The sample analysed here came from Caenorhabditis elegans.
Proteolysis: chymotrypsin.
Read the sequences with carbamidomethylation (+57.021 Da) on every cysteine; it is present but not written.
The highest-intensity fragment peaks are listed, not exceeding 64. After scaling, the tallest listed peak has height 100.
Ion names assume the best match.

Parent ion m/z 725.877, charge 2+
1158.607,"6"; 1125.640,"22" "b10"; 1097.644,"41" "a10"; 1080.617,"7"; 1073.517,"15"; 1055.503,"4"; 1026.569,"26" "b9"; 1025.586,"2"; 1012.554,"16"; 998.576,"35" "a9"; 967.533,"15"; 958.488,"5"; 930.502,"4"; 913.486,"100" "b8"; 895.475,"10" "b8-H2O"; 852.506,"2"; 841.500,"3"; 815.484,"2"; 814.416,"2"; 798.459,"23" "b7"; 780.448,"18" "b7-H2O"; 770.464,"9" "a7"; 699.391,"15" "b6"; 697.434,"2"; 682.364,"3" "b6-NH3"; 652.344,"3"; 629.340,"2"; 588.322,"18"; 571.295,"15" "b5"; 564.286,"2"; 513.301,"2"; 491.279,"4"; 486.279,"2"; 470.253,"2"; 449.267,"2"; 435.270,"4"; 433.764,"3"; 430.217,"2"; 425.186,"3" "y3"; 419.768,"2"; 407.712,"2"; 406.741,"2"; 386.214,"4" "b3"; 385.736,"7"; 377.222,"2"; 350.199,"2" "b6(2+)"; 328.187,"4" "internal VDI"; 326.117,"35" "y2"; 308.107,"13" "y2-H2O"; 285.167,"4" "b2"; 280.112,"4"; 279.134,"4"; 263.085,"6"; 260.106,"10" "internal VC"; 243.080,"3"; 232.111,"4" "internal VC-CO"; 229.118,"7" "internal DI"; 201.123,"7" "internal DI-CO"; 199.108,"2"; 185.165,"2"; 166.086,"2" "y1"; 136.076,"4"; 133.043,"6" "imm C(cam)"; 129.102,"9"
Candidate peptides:
- RQTQGKVDIVCF	confident, 99%
Mods: only the fixed ones | Calculated monoisotopic mass: 1449.7398 Da | Share of listed intensity explained: 70% | Cleavages seen: 9 of 11 | Source protein: Bifunctional L-3-cyanoalanine synthase/cysteine synthase (cysl-2, O45679) | Observed mass: 1449.739 Da